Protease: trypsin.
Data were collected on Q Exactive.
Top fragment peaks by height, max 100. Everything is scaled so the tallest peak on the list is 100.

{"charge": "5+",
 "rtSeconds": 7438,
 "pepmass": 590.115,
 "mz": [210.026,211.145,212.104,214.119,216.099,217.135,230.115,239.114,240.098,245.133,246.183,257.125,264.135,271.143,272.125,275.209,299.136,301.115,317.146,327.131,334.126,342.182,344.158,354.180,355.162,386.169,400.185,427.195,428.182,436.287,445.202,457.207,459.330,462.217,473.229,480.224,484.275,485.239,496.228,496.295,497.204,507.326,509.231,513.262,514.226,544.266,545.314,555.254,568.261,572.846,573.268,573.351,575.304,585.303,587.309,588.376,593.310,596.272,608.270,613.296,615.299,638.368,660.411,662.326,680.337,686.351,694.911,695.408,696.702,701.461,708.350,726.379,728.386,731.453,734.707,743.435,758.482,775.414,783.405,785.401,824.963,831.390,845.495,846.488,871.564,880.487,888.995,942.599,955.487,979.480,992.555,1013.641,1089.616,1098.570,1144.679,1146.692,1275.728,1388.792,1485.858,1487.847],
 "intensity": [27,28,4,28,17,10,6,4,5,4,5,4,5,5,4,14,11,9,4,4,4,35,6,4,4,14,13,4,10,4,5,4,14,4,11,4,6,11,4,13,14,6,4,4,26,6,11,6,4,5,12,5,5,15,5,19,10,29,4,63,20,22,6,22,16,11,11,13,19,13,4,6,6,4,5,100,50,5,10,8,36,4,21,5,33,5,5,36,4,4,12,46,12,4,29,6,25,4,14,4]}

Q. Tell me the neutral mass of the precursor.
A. M = (m/z − 1.00728) × 5 = 2945.539 Da.

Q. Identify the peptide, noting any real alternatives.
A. NVQDGVIGATSQQYPLMMAALGIEAIKK
Probability correct: 0.99

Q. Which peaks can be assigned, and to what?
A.
- internal-PL, 211.15
- internal-GAT-18, 212.10
- b2, 214.12
- internal-SQ, 216.10
- internal-GAT, 230.12
- internal-LM, 245.13
- internal-QQ, 257.13
- internal-DGV, 272.13
- y2, 275.21
- internal-TSQ-18, 299.14
- internal-QDG, 301.12
- internal-TSQ, 317.15
- internal-MMA, 334.13
- b3, 342.18
- internal-SQQ, 344.16
- internal-VQDG, 400.19
- y8^2, 436.29
- b4, 457.21
- y4, 459.33
- internal-PLMM, 473.23
- b5-17, 497.20
- y10^2, 507.33
- b5, 514.23
- internal-PLMMA, 544.27
- y11^2, 572.85
- y11^2 isotope, 573.35
- a6, 585.30
- y5, 588.38
- b6-17, 596.27
- b6, 613.30
- internal-PLMMAA, 615.30
- y12^2, 638.37
- y13^2, 694.91
- y13^2 isotope, 695.41
- y6, 701.46
- b7, 726.38
- y14^2, 743.44
- y7, 758.48
- b8, 783.41
- y15^2, 824.96
- y8, 871.56
- y16-17^2, 880.49
- y16^2, 889.00
- y9, 942.60
- b10, 955.49
- y10, 1013.64
- y11, 1144.68
- y12, 1275.73
- y13, 1388.79
- y14, 1485.86

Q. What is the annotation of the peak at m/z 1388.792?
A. The annotation at m/z 1388.792 is y13, which stands for the last 13 residues (LMMAALGIEAIKK), charge 1+.